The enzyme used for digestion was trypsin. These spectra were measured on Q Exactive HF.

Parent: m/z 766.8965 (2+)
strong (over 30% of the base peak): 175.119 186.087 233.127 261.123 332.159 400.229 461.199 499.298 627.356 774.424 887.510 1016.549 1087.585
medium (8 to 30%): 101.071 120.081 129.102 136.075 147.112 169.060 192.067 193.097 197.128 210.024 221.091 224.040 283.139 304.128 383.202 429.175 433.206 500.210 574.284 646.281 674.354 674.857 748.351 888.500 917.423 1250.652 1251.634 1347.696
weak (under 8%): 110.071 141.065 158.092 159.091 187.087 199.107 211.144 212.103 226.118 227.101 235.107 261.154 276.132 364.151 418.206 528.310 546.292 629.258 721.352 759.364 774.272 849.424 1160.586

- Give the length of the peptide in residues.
  It contains 14 residues.

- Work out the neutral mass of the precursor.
  Using (m/z − 1.00728) × 2, the mass is 1531.778 Da.

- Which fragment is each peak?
  * 400.23 = y4
* 1087.59 = y10
* 774.42 = y7
* 233.13 = internal PY-CO
* 1016.55 = y9
* 887.51 = y8
* 332.16 = internal PYA
* 627.36 = y6
* 261.12 = internal PY
* 461.20 = internal PYAE
* 499.30 = y5
* 186.09 = b2
* 175.12 = y1
* 136.08 = Imm-Y
* 1250.65 = y11
* 1347.70 = y12
* 383.20 = y4-NH3
* 169.06 = b2-NH3
* 574.28 = internal PYAEL
* 283.14 = b3
* 500.21 = b5-NH3
* 674.86 = y12 2+ M+1
* 120.08 = Imm-F
* 674.35 = y12 2+
* 646.28 = b6
* 197.13 = internal VP
* 429.18 = b4-NH3
* 101.07 = Imm-Q
* 158.09 = a2
* 364.15 = internal YAE
* 212.10 = internal NP
* 226.12 = internal PGA
* 759.36 = b7
* 235.11 = internal YA
* 629.26 = b6-NH3
* 276.13 = internal FQ
* 721.35 = internal PYAELF

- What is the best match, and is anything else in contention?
  ANPYAELFQVPGAR
Confidence: confident, 99%

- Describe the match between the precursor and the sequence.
  We calculate m/z 766.8964, so the error is +0.1 ppm.

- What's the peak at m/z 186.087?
  Peak at m/z 186.087, assigned b2: the first 2 residues (AN), charge 1+.